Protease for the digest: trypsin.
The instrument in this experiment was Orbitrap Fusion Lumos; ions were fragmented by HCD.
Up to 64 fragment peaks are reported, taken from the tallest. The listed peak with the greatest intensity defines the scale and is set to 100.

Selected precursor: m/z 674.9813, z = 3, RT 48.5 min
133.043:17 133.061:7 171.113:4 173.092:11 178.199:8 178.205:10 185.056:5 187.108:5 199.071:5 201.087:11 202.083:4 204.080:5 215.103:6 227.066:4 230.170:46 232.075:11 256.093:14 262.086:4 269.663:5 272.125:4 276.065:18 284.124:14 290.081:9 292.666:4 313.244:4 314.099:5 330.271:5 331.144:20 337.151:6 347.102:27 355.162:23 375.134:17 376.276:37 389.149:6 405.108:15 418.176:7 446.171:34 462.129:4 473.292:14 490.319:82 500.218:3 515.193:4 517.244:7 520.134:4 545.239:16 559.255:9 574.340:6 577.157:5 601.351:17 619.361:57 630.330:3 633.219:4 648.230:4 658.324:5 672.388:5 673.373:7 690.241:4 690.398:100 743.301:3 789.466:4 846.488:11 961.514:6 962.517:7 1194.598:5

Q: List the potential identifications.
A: VDC[Carbamidomethyl]AVLDC[Carbamidomethyl]EDGVAENK[TMT6plex]
How sure: high

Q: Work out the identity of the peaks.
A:
133.04  Imm-C(cam)
171.11  AV internal
173.09  AE-CO internal
187.11  a2
201.09  AE internal
204.08  C[Carbamidomethyl]A-CO internal
215.10  b2
230.17  whole tag
232.08  C[Carbamidomethyl]A internal
262.09  C[Carbamidomethyl]E-CO internal
272.13  DGV internal
276.07  DC[Carbamidomethyl] internal
290.08  C[Carbamidomethyl]E internal
331.14  C[Carbamidomethyl]AV internal
347.10  DC[Carbamidomethyl]A internal
375.13  b3
376.28  y1
389.15  LDC[Carbamidomethyl] internal
405.11  DC[Carbamidomethyl]E internal
418.18  a4
446.17  b4
462.13  C[Carbamidomethyl]EDG internal
473.29  y2-NH3
490.32  y2
517.24  a5
520.13  DC[Carbamidomethyl]ED internal
545.24  b5
601.35  y3-H2O
619.36  y3
630.33  a6
658.32  b6
672.39  y4-H2O
673.37  y4-NH3
690.40  y4
789.47  y5
846.49  y6
961.51  y7

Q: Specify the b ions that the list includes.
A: b2, b3, b4, b5 and b6.

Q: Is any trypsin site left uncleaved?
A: No, none.